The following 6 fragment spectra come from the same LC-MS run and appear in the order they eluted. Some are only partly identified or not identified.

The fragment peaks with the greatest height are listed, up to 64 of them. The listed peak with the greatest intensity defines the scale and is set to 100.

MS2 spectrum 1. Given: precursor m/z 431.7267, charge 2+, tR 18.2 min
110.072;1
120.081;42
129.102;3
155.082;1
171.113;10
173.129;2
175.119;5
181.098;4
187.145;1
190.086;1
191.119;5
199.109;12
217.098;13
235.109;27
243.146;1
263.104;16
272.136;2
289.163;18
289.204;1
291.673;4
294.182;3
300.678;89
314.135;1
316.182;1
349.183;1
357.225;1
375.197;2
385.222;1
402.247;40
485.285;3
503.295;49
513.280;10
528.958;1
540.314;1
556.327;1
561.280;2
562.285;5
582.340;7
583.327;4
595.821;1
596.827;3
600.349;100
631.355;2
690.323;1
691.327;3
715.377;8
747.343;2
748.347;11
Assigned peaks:
175.12 → y1 +R
289.16 → y3 +GG
402.25 → y4 +L
503.30 → y5 +T
600.35 → y6 +P
300.68 → y6++
715.38 → y7 +D
263.10 → b2 +FD
272.14 → y3-NH3
385.22 → y4-NH3
485.29 → y5-H2O
243.15 → y5-H2O++
582.34 → y6-H2O
583.33 → y6-NH3
291.67 → y6-H2O++
349.18 → y7-H2O++
235.11 → a2
181.10 → internal PT-H2O
199.11 → internal PT
314.14 → internal DPT
120.08 → imm(F)
Best hit: FDPTLGGR (99%)
Theoretical neutral mass: 861.4345 Da | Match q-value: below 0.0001 | Protein match: Glu/Leu/Phe/Val dehydrogenase family protein (DVU_0964, Q72DG5) | Residues: 364-371
Probable second peptide in the scan: LGEWAER/2 at m/z 430.72, with b2 171.11, y3 375.20, y4 561.28, y5 690.32, y6 747.34

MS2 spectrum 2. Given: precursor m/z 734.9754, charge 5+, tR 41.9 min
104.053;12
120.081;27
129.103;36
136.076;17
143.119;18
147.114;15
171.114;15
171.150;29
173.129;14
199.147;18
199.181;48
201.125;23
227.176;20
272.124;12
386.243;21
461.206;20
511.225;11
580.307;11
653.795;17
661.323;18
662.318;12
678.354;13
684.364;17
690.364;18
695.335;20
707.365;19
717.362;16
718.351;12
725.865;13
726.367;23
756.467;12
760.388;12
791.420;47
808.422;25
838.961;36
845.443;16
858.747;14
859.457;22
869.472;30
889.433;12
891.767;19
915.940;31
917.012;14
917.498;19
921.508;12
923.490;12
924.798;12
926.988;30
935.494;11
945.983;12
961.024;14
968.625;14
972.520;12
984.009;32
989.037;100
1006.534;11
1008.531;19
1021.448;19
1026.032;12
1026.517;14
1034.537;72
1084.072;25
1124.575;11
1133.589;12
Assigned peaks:
147.11 → y1 +K
386.24 → y4 +PAA
684.36 → y12++
791.42 → y14++ +TI
869.47 → y16++ +GV
926.99 → y17++ +D
984.01 → y18++ +N
1034.54 → y19++ +T
1084.07 → y20++ +V
1021.45 → b9
511.23 → b9++
653.80 → b12++ +LGD
129.10 → y1-H2O
201.13 → y2-NH3
1026.03 → y19-NH3++
272.12 → internal GDV
104.05 → imm(M)
Best hit: GMDKM(ox)LVDDLGDVVVTNDGVTILREMSVEHPAAK (60%); alternatively GM(ox)DKMLVDDLGDVVVTNDGVTILREMSVEHPAAK (30%)
Too few site-determining ions to place the modification firmly.

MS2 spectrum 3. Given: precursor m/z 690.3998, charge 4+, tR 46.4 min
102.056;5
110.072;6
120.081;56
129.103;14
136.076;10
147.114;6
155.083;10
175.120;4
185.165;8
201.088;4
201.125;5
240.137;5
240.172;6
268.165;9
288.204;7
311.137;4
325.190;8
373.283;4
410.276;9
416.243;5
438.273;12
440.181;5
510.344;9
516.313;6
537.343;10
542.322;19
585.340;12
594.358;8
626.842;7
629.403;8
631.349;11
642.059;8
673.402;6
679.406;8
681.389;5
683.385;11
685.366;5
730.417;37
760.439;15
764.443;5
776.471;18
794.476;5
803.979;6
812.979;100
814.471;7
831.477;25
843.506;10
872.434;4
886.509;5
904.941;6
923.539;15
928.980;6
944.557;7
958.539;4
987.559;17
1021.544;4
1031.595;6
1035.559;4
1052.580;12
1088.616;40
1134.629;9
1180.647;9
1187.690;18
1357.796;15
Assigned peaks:
147.11 → y1 +K
373.28 → y3 +LL
510.34 → y4 +H
673.40 → y5 +Y
760.44 → y6 +S
831.48 → y7 +A
416.24 → y7++
944.56 → y8 +I
1031.60 → y9 +S
1088.62 → y10 +G
1187.69 → y11 +V
1357.80 → y13 +GL
679.41 → y13++
812.98 → y16++ +PGI
542.32 → y16+++
886.51 → y17++ +F
958.54 → y19++ +SG
631.35 → b5
730.42 → b6 +V
843.51 → b7 +I
987.56 → b9 +SG
1134.63 → b10 +F
129.10 → y1-H2O
585.34 → y11-H2O++
803.98 → y16-H2O++
155.08 → internal PG
201.13 → internal IS
268.17 → internal PGI
325.19 → internal PGIG
438.27 → internal PGIGL
537.34 → internal PGIGLV
102.06 → imm(E)
110.07 → imm(H)
120.08 → imm(F)
136.08 → imm(Y)
Best hit: YKEPLVISGFPGIGLVGSIASYHLLK (99%)
Theoretical neutral mass: 2757.5469 Da | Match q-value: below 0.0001 | Protein match: Conserved hypothetical archaeal protein (MMP0914, Q6LYS4) | Residues: 11-36
Probable second peptide in the scan: EAGAEFFLLDLR/2 at m/z 690.87, with y1 175.12, b2 201.09, y2 288.20, y4 516.31, y5 629.40, y6 776.47, y7 923.54, y8 1052.58, y10 1180.65

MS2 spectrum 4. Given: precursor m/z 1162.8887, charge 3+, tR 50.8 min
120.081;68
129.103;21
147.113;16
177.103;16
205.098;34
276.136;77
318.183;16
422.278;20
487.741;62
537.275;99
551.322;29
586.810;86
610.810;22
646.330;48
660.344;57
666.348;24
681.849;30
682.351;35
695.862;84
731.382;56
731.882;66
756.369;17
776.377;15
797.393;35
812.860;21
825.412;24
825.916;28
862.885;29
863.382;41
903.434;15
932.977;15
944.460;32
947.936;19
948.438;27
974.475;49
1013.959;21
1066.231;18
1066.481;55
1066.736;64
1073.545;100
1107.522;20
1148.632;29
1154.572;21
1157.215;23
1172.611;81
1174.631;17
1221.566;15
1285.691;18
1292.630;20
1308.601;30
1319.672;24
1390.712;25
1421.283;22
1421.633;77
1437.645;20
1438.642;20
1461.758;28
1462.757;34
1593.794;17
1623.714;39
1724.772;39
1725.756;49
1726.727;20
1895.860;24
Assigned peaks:
147.11 → y1 +K
422.28 → y3 +FK
551.32 → y4 +E
666.35 → y5 +D
797.39 → y6 +M
944.46 → y7 +F
1107.52 → y8 +Y
1221.57 → y9 +N
1308.60 → y10 +S
1437.65 → y11 +E
1623.71 → y13 +GE
1724.77 → y14 +T
862.89 → y14++
947.94 → y16++ +GI
756.37 → b7
903.43 → b8 +F
974.48 → b9 +A
487.74 → b9++
1073.55 → b10 +V
537.28 → b10++
1172.61 → b11 +V
586.81 → b11++
1319.67 → b12 +F
660.34 → b12++
1390.71 → b13 +A
695.86 → b13++
1461.76 → b14 +A
731.38 → b14++
825.41 → b16++ +MG
129.10 → y1-H2O
1157.22 → precursor-NH3+++
276.14 → internal QF
318.18 → internal FAV
120.08 → imm(F)
731.88 → b14++ isotope
825.92 → b16++ isotope
863.38 → y14++ isotope
948.44 → y16++ isotope
1438.64 → y11 isotope
1462.76 → b14 isotope
Best hit: VRGEGEQFAVVFAAMGITGEESNYFMDEFKK (99%)
Theoretical neutral mass: 3485.6272 Da | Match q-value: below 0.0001 | Protein match: A-type ATP synthase subunit B (atpB, Q6LYE6) | Residues: 175-205

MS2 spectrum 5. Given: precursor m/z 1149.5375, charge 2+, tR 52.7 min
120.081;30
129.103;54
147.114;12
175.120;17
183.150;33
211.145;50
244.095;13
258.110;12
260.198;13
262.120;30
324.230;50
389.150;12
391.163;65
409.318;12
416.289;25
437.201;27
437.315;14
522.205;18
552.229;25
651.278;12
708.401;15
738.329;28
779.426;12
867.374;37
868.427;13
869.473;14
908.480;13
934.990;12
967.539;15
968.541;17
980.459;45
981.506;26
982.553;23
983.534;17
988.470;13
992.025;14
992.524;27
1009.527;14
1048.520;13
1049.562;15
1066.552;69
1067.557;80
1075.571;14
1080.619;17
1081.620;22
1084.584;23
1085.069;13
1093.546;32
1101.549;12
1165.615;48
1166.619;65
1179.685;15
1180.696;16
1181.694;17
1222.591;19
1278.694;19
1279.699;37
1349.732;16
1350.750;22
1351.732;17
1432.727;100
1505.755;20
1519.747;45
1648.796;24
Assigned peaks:
175.12 → y1 +R
437.20 → y3 +MM
552.23 → y4 +D
738.33 → y6 +SV
867.37 → y7 +E
980.46 → y8 +I
1093.55 → y9 +I
1222.59 → y10 +E
1432.73 → y12 +PL
1519.75 → y13 +S
1648.80 → y14 +E
262.12 → b2 +FN
391.16 → b3 +E
522.21 → b4 +M
389.15 → internal EMQ
120.08 → imm(F)
Best hit: FNEMQESPLEIIESVDMMR (99%)
Theoretical neutral mass: 2297.0378 Da | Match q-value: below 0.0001 | Protein match: 3-deoxy-D-manno-octulosonate cytidylyltransferase (DVU_0341, Q72F73) | Residues: 194-212
Probable second peptide in the scan: IPLLGQEMVVVKLDTDDDLAIVGTEAYEGVIK/3 at m/z 1148.62, with y1 147.11, b2 211.15, y2 260.20, b3 324.23, y4 416.29, b4 437.32, y8 908.48, y9 1009.53, y10 1066.55, b10 1080.62, y11 1165.62, b11 1179.69, y12 1278.69, y13 1349.73

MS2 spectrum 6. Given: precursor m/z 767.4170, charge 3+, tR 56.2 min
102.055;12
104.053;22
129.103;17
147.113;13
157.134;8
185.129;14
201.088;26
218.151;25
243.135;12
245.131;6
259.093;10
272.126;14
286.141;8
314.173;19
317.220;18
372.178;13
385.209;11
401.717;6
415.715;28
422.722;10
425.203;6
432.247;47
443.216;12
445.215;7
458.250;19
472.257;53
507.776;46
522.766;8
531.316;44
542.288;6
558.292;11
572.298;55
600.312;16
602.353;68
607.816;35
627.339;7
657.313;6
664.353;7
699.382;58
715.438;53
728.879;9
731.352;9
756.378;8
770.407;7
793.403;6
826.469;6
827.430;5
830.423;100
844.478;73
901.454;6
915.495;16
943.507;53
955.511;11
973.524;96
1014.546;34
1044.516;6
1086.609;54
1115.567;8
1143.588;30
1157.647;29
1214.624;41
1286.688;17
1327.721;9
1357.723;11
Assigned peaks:
147.11 → y1 +K
218.15 → y2 +A
317.22 → y3 +V
432.25 → y4 +D
531.32 → y5 +V
602.35 → y6 +A
715.44 → y7 +I
844.48 → y8 +E
973.52 → y9 +E
1086.61 → y10 +L
1157.65 → y11 +A
1286.69 → y12 +E
1357.72 → y13 +A
600.31 → b6
699.38 → b7 +V
830.42 → b8 +M
415.72 → b8++
943.51 → b9 +L
472.26 → b9++
1014.55 → b10 +A
507.78 → b10++
1143.59 → b11 +E
572.30 → b11++
1214.62 → b12 +A
607.82 → b12++
1327.72 → b13 +L
664.35 → b13++
728.88 → b14++ +E
793.40 → b15++ +E
129.10 → y1-H2O
826.47 → y8-H2O
955.51 → y9-H2O
157.13 → internal LA-CO
185.13 → internal LA
201.09 → internal AE
243.14 → internal LE
245.13 → internal ML
259.09 → internal EE
272.13 → internal AEA
286.14 → internal AVD
314.17 → internal LAE
372.18 → internal LEE
385.21 → internal LAEA
443.22 → internal EALE
445.22 → internal MLAE
102.06 → imm(E)
104.05 → imm(M)
Best hit: VSRDAAVMLAEALEEIAVDVAK (99%)
Theoretical neutral mass: 2299.2093 Da | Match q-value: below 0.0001 | Protein match: Archaeal histone B (HMmB, Q6LXK3) | Residues: 21-42

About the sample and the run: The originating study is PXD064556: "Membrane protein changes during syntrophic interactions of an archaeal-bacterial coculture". The study's record names Nitratidesulfovibrio vulgaris str. Hildenborough and Methanococcus maripaludis S2. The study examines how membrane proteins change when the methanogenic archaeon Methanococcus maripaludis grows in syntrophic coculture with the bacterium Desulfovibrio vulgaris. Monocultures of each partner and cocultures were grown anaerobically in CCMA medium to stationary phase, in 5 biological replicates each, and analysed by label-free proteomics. The peptides come from proteins digested with trypsin. Instrument: Orbitrap Exploris 480, HCD.